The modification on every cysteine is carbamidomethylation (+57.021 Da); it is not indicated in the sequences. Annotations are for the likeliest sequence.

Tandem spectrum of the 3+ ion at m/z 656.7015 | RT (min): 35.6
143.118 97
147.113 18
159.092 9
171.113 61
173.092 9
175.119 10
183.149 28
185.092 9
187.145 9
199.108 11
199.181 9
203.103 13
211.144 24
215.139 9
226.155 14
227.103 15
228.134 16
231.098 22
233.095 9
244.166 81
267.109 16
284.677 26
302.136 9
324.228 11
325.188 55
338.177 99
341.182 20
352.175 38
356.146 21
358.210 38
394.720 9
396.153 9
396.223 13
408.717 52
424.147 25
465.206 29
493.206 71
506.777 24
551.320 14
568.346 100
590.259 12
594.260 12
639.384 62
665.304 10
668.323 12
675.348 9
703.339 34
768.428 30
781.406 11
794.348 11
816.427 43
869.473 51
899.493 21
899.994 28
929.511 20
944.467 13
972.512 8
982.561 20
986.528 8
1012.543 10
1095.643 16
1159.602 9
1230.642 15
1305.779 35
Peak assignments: {"147.113": "y1 +K", "244.166": "y2 +P", "358.210": "y3 +N", "568.346": "y5 +PL", "284.677": "y5++", "639.384": "y6 +A", "768.428": "y7 +E", "869.473": "y8 +T", "982.561": "y9 +L", "1095.643": "y10 +L", "1305.779": "y12 +PI", "899.493": "y16++", "171.113": "b2 +VA", "986.528": "b9", "226.155": "y2-H2O", "341.182": "y3-NH3", "551.320": "y5-NH3", "143.118": "a2", "183.149": "int. PI-CO", "187.145": "int. LT-CO", "199.108": "int. PE-CO", "203.103": "int. TE-CO", "211.144": "int. PI", "215.139": "int. LT", "227.103": "int. PE", "228.134": "int. LN", "231.098": "int. TE", "267.109": "int. EH", "302.136": "int. TEA", "324.228": "int. PIL", "325.188": "int. PLN", "356.146": "int. PEE", "396.153": "int. EEH", "396.223": "int. APLN", "493.206": "int. PEEH", "590.259": "int. PEEHP", "703.339": "int. PEEHPI", "899.994": "y16++ M+1"}
Best match: VAPEEHPILLTEAPLNPK
Match probability: 0.99
Close rivals: none found
Elemental formula: C90H146N22O27; Monoisotopic mass: 1967.0728 Da; Precursor error: +5.0 ppm; Intensity explained: 69%; Bond coverage: 11 of 17; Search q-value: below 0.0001; Precursor neutral mass: 1967.083 Da; Stretches of unproven order: V1-A2, P3-H6, P7-I8, P14-L15

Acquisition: The proteins were cleaved with trypsin. The mass spectrometer was Q Exactive HF.